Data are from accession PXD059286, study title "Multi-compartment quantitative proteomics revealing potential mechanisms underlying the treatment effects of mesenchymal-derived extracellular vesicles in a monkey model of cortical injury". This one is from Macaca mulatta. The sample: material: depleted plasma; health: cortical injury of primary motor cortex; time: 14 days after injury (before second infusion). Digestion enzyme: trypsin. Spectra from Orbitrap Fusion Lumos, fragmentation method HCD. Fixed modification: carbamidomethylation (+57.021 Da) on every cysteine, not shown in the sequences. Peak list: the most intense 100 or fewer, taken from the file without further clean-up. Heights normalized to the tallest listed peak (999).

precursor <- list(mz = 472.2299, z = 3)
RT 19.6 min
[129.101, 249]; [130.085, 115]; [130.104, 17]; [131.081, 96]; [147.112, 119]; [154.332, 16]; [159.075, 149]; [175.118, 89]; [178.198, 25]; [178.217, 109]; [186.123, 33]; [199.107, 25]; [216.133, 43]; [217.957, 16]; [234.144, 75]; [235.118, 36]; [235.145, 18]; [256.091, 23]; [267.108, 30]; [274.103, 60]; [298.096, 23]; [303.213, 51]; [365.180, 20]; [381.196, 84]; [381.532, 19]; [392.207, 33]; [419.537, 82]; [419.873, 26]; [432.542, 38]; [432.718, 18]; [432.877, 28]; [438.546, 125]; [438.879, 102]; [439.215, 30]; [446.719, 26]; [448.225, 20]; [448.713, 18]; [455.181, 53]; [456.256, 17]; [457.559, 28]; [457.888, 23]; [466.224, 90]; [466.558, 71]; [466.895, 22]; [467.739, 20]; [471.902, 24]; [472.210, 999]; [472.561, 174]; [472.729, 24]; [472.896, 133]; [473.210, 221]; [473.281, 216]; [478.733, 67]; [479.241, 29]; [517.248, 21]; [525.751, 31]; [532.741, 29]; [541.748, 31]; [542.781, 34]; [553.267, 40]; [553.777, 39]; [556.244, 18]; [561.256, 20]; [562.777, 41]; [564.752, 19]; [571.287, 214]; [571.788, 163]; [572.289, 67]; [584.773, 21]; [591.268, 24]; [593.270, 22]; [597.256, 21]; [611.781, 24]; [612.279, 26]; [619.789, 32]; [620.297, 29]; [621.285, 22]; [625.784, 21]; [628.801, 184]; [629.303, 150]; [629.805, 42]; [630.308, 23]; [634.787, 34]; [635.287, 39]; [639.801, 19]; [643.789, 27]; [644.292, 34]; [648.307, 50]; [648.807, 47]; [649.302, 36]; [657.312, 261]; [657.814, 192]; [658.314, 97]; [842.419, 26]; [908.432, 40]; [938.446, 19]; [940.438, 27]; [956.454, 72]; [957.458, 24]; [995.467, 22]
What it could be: {"TGN[Deamidated]GKNYRGTMSK": "99%"}
Mods: deamidation on N3 | Formula: C57H95N19O21S | Calculated mass: 1413.6671 Da | Explained intensity: 54% | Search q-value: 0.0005 | Taxon: Macaca mulatta | Residues the ladder does not order: Y7-R8
Fragment ions: 129.101 (y1-H2O+), 130.085 (y1-NH3+), 130.104 (y1-H2O+ 13C), 131.081 (a2+), 147.112 (y1+), 159.075 (b2+), 186.123 (GK internal), 216.133 (y2-H2O+), 234.144 (y2+), 235.145 (y2+ 13C), 256.091 (b3-H2O+), 274.103 (b3+), 365.180 (y3+), 381.196 (y10+++), 381.532 (y10+++ 13C), 419.537 (y11+++), 419.873 (y11+++ 13C), 438.546 (y12+++), 438.879 (y12+++ 13C), 439.215 (y12+++ 13C2), 446.719 (b8++), 448.225 (y4-H2O+), 466.224 (y4+), 478.733 (y8++), 525.751 (b10++), 542.781 (y9++), 556.244 (b6-NH3+), 562.777 (y10-NH3++), 571.287 (y10++), 571.788 (y10++ 13C), 572.289 (y10++ 13C2), 591.268 (b11++), 619.789 (y11-H2O++), 620.297 (y11-H2O++ 13C), 625.784 (b12-H2O++), 628.801 (y11++), 629.303 (y11++ 13C), 629.805 (y11++ 13C2), 630.308 (y11++ 13C3), 634.787 (b12++), 635.287 (b12++ 13C), 648.307 (y12-H2O++), 648.807 (y12-H2O++ 13C), 657.312 (y12++), 657.814 (y12++ 13C), 658.314 (y12++ 13C2), 842.419 (y7+), 938.446 (y8-H2O+), 956.454 (y8+), 957.458 (y8+ 13C)